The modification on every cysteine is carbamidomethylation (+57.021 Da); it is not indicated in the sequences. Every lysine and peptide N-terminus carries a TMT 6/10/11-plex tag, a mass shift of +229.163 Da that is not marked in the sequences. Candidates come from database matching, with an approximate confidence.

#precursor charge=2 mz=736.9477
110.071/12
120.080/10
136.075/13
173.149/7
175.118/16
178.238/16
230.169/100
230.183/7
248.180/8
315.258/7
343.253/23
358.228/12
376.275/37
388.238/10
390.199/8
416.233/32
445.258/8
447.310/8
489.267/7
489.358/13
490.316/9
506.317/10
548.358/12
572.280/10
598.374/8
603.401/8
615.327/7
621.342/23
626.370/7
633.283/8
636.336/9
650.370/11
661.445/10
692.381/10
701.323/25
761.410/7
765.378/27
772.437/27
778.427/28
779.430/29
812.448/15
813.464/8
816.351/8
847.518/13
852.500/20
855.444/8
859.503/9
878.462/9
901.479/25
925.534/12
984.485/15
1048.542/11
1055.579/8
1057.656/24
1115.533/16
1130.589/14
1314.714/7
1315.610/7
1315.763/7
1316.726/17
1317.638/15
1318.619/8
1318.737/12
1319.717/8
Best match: GEPIWITAK, 0.99
Molecular formula: C64[13C]8H115N13[15N]2O17; Monoisotopic mass: 1471.8804 Da; Precursor error: +0.3 ppm; Intensity explained: 31%; Source protein: SMB domain-containing protein (ENPP1, A0ABI7XJH3); Position in protein: 303-311; Neutral mass: 1471.881 Da; Order taken from the database: G1-E2, P3-I4
Marked peaks:
230.17: cleaved tag
376.28: y1
416.23: b2
1057.66: y7
812.45: b5
847.52: y5
548.36: y3
925.53: b6
388.24: a2
661.45: y4
598.37: a4
447.31: y2
813.46: b5 13C
626.37: b4
Likely also present: LYDAYELK (2+, m/z 736.92): y2 489.36, b2 506.32, b3 621.34, b4 692.38, y5 852.50, b5 855.44, b6 984.49, y7 1130.59

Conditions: organism=Felis catus. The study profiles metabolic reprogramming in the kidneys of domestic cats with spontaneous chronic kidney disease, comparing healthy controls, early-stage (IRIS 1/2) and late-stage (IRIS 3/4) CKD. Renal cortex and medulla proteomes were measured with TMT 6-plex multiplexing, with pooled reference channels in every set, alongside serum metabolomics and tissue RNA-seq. Experimental condition: material: kidney cortex. Digest: trypsin. Instrument | Orbitrap Fusion Lumos.